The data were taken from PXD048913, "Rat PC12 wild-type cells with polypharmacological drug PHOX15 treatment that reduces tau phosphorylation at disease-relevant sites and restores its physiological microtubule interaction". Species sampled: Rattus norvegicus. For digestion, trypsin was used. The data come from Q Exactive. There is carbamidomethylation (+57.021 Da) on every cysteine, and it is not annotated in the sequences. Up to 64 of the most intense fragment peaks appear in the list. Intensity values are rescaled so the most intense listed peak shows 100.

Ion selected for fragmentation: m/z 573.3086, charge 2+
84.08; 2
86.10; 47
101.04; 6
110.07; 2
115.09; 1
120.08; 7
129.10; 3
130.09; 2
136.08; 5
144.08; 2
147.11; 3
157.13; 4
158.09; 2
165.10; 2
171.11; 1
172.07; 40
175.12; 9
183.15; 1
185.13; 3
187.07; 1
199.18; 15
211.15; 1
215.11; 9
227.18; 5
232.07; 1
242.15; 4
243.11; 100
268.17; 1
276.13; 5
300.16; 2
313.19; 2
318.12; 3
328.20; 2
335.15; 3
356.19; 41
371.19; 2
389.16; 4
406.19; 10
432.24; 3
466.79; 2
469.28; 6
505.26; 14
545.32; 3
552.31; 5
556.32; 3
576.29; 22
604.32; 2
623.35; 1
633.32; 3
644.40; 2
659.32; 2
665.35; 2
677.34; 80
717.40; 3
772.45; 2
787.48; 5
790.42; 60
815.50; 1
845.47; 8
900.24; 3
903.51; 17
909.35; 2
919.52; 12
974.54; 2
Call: (+43.01)-GAALITAVACR
Chance of being right: 90%
Also possible: none
Modified residues: carbamylation on the N-terminus
Chemical formula: C47H84N16O15S
Theoretical neutral mass: 1144.6023 Da
Cleavages seen: 10 of 10
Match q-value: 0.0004
Precursor neutral mass: 1144.603 Da
Order taken from the database: none
Peaks accounted for:
m/z 86.10: imm. L/I
m/z 101.04: b_1
m/z 144.08: a_2
m/z 157.13: internal AL-CO
m/z 158.09: y_1-NH3
m/z 171.11: internal AV
m/z 172.07: b_2
m/z 175.12: y_1
m/z 185.13: internal AL
m/z 199.18: internal LI-CO
m/z 215.11: a_3
m/z 227.18: internal LI
m/z 232.07: internal AC
m/z 242.15: internal AVA
m/z 243.11: b_3
m/z 318.12: y_2-NH3
m/z 328.20: a_4
m/z 335.15: y_2
m/z 356.19: b_4
m/z 389.16: y_3-NH3
m/z 406.19: y_3
m/z 469.28: b_5
m/z 505.26: y_4
m/z 552.31: b_6-H2O
m/z 576.29: y_5
m/z 623.35: b_7-H2O
m/z 659.32: y_6-H2O
m/z 677.34: y_6
m/z 790.42: y_7
m/z 903.51: y_8
m/z 974.54: y_9